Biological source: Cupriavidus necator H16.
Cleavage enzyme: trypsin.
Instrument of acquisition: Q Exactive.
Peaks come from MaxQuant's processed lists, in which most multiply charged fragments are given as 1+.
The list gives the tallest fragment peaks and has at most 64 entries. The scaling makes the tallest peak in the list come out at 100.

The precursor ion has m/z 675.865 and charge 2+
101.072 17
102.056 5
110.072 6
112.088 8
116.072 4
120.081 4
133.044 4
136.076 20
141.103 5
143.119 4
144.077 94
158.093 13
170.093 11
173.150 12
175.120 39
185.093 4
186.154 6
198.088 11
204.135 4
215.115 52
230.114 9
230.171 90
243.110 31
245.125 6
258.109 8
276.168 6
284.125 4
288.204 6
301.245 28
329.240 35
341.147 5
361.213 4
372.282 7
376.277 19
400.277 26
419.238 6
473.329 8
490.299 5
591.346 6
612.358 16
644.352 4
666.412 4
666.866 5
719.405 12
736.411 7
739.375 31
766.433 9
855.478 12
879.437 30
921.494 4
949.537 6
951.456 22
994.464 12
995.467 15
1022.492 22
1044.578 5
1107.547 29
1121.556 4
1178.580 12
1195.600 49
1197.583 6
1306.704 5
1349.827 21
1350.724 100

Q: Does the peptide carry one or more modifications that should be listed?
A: Yes; a TMT 6/10/11-plex tag on the N-terminus.

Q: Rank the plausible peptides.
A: (tmt)-VAPDATAYASR
Chance of being right: 0.99

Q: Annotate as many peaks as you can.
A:
m/z 112.088: imm. R-NH3
m/z 136.076: imm. Y
m/z 158.093: y1-NH3
m/z 175.120: y1
m/z 230.171: whole tag
m/z 245.125: y2-NH3
m/z 284.125: internal-APD
m/z 301.245: a1
m/z 329.240: b1
m/z 372.282: a2
m/z 400.277: b2
m/z 612.358: b4
m/z 666.866: precursor-H2O²⁺
m/z 739.375: y7
m/z 766.433: b6-H2O
m/z 855.478: b7
m/z 951.456: y9
m/z 1022.492: y10
m/z 1350.724: precursor

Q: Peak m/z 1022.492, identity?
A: m/z 1022.492 is identified as y10, representing the last 10 residues (APDATAYASR), charge 1+.

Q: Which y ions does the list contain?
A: y1, y7, y9 and y10.

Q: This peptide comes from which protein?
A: FAD-binding oxidoreductase (H16_A0996, Q0KCY2), residues 365 to 375.

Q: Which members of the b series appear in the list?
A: b1, b2, b4 and b7.